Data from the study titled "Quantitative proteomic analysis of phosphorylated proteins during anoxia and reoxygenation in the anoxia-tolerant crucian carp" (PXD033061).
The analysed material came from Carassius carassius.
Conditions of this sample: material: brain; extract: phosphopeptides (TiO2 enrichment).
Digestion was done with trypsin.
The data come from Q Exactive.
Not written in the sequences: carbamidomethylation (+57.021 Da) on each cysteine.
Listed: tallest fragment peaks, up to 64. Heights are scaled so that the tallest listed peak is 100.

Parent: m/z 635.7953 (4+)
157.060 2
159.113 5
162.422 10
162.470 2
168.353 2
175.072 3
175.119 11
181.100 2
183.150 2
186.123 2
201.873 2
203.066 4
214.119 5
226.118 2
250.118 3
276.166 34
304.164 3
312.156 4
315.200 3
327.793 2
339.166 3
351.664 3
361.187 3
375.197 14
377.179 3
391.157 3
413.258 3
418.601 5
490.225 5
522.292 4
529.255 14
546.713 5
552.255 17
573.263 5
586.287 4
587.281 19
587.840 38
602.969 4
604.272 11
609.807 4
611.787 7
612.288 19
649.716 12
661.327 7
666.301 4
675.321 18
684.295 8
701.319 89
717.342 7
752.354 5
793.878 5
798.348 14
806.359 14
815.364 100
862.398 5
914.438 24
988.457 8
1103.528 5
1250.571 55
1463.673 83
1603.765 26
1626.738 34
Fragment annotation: 175.119 -> y1 +R; 304.164 -> y2 +E; 375.197 -> y3 +A; 490.225 -> y4 +D; 604.272 -> y5 +N; 701.319 -> y6 +P; 815.364 -> y7 +N; 914.438 -> y8 +V; 552.255 -> b11(2+); 1250.571 -> b12 +F; 675.321 -> b13(2+) +V; 1463.673 -> b14 +N; 1626.738 -> b15 +Y; 684.295 -> y6-NH3; 798.348 -> y7-NH3; 226.118 -> b2-H2O; 666.301 -> b13-H2O(2+); 186.123 -> int VN-CO; 214.119 -> int VN; 361.187 -> int FVN; 377.179 -> int VNY
Assignment: DKMGGHSLGYGFVNYVNPNDAER [99%]
PTMs: none
Chemical formula: C110H162N32O36S
Explained intensity: 62%
Cleavages seen: 12 of 22
Protein match: ELAV-like protein (LOC113110966, A0A6P6QC26)
Residues: 90-112
Precursor neutral mass: 2539.152 Da